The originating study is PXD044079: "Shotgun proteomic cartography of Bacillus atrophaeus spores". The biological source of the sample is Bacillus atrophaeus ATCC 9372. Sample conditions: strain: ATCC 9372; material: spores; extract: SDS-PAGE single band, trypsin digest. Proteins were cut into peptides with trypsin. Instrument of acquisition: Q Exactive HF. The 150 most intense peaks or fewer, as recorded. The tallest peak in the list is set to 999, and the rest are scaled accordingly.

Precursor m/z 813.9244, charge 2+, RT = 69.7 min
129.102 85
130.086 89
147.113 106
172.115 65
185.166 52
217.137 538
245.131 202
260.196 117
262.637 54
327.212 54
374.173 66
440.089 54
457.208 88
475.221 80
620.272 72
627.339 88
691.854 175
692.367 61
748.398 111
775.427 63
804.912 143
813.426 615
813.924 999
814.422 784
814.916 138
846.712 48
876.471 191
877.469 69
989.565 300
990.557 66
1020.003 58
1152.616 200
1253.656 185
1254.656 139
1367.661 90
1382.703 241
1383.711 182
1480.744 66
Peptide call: MIETYITTREELK
Match probability: 99%
PTMs: none
Monoisotopic mass: 1625.8335 Da
Matched intensity: 81%
Backbone bonds with an ion: 9 of 12
Observed mass: 1625.834 Da
Residues the ladder does not order: T8-E11
Assigned peaks:
  147.113 y1
  260.196 y2
  775.427 y6
  876.471 y7
  989.565 y8
  1152.616 y9
  1253.656 y10
  627.339 y10++
  1382.703 y11
  691.854 y11++
  748.398 y12++
  245.131 b2
  374.173 b3
  475.221 b4
  1367.661 b11
  1480.744 b12
  129.102 y1-H2O
  130.086 y1-NH3
  457.208 b4-H2O
  620.272 b5-H2O
  217.137 a2
  804.912 precursor-H2O++
  813.924 precursor++
  814.422 precursor++ iso1
  877.469 y7 iso1
  1254.656 y10 iso1
  1383.711 y11 iso1